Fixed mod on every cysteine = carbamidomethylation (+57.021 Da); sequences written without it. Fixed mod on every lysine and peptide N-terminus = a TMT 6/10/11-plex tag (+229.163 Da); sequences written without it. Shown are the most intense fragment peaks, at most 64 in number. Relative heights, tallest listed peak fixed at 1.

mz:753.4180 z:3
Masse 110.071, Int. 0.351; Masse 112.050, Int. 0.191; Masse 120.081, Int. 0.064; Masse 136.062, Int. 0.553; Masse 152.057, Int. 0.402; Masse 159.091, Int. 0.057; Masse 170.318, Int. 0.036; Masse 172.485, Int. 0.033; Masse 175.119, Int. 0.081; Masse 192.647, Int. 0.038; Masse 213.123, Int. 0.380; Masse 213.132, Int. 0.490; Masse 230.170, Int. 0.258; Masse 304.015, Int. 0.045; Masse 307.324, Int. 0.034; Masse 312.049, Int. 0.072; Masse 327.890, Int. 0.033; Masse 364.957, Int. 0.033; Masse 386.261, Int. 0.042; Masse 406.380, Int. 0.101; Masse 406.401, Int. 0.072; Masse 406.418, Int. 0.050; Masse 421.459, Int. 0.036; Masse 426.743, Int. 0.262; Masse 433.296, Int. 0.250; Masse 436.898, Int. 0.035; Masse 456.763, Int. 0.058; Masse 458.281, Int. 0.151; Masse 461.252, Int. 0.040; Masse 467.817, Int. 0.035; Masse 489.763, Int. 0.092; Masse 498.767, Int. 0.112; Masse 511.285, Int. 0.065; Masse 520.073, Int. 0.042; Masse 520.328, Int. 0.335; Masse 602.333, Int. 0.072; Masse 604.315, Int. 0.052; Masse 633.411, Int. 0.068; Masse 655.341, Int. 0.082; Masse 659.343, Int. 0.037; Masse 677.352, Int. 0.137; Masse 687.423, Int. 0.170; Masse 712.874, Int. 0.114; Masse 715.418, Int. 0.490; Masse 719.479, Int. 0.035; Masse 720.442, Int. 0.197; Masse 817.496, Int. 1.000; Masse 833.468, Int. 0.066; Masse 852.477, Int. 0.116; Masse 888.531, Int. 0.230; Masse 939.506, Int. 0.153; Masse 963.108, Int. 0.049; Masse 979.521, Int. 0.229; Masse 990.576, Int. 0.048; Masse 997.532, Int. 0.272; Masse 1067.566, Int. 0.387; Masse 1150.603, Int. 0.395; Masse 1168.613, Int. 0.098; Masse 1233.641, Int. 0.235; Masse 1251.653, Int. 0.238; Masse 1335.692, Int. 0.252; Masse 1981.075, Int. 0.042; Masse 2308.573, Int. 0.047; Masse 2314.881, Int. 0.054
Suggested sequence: LDSGIHSGATTTAPSLSGK
Match probability: 99%
Modifications: only the fixed ones
Monoisotopic mass: 2257.2320 Da
Precursor error: +0.1 ppm
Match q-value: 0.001
From protein: Catenin beta-1 (CTNNB1, P35222)
Peptide ends: one end was not made by the enzyme
Identified fragments:
Masse 110.071, Int. 0.351 [imm(H)]; Masse 112.050, Int. 0.191 [?]; Masse 120.081, Int. 0.064 [?]; Masse 136.062, Int. 0.553 [?]; Masse 152.057, Int. 0.402 [?]; Masse 159.091, Int. 0.057 [?]; Masse 170.318, Int. 0.036 [?]; Masse 172.485, Int. 0.033 [?]; Masse 175.119, Int. 0.081 [?]; Masse 192.647, Int. 0.038 [?]; Masse 213.123, Int. 0.380 [?]; Masse 213.132, Int. 0.490 [?]; Masse 230.170, Int. 0.258 [whole tag]; Masse 304.015, Int. 0.045 [?]; Masse 307.324, Int. 0.034 [?]; Masse 312.049, Int. 0.072 [?]; Masse 327.890, Int. 0.033 [?]; Masse 364.957, Int. 0.033 [?]; Masse 386.261, Int. 0.042 [?]; Masse 406.380, Int. 0.101 [?]; Masse 406.401, Int. 0.072 [?]; Masse 406.418, Int. 0.050 [?]; Masse 421.459, Int. 0.036 [?]; Masse 426.743, Int. 0.262 [b6++]; Masse 433.296, Int. 0.250 [y2]; Masse 436.898, Int. 0.035 [?]; Masse 456.763, Int. 0.058 [?]; Masse 458.281, Int. 0.151 [b2]; Masse 461.252, Int. 0.040 [b7-H2O++]; Masse 467.817, Int. 0.035 [?]; Masse 489.763, Int. 0.092 [b8-H2O++]; Masse 498.767, Int. 0.112 [b8++]; Masse 511.285, Int. 0.065 [?]; Masse 520.073, Int. 0.042 [?]; Masse 520.328, Int. 0.335 [y3]; Masse 602.333, Int. 0.072 [b4]; Masse 604.315, Int. 0.052 [?]; Masse 633.411, Int. 0.068 [y4]; Masse 655.341, Int. 0.082 [?]; Masse 659.343, Int. 0.037 [?]; Masse 677.352, Int. 0.137 [?]; Masse 687.423, Int. 0.170 [a5]; Masse 712.874, Int. 0.114 [?]; Masse 715.418, Int. 0.490 [b5]; Masse 719.479, Int. 0.035 [?]; Masse 720.442, Int. 0.197 [y5]; Masse 817.496, Int. 1.000 [y6]; Masse 833.468, Int. 0.066 [?]; Masse 852.477, Int. 0.116 [b6]; Masse 888.531, Int. 0.230 [y7]; Masse 939.506, Int. 0.153 [b7]; Masse 963.108, Int. 0.049 [?]; Masse 979.521, Int. 0.229 [?]; Masse 990.576, Int. 0.048 [?]; Masse 997.532, Int. 0.272 [?]; Masse 1067.566, Int. 0.387 [b9]; Masse 1150.603, Int. 0.395 [b10-H2O]; Masse 1168.613, Int. 0.098 [b10]; Masse 1233.641, Int. 0.235 [?]; Masse 1251.653, Int. 0.238 [b11-H2O]; Masse 1335.692, Int. 0.252 [?]; Masse 1981.075, Int. 0.042 [?]; Masse 2308.573, Int. 0.047 [?]; Masse 2314.881, Int. 0.054 [?]

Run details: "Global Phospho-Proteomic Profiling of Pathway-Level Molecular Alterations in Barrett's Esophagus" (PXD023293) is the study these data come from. The sample is from Homo sapiens. Sample details: material: esophageal biopsy; multiplexed: Barrett's esophagus, paired adjacent normal and non-Barrett's control biopsies. Digestion of the proteins employed trypsin. The mass spectrometer used for acquisition was Q Exactive HF-X. Where isotope peaks gave a fragment's charge, it was converted to its singly charged m/z.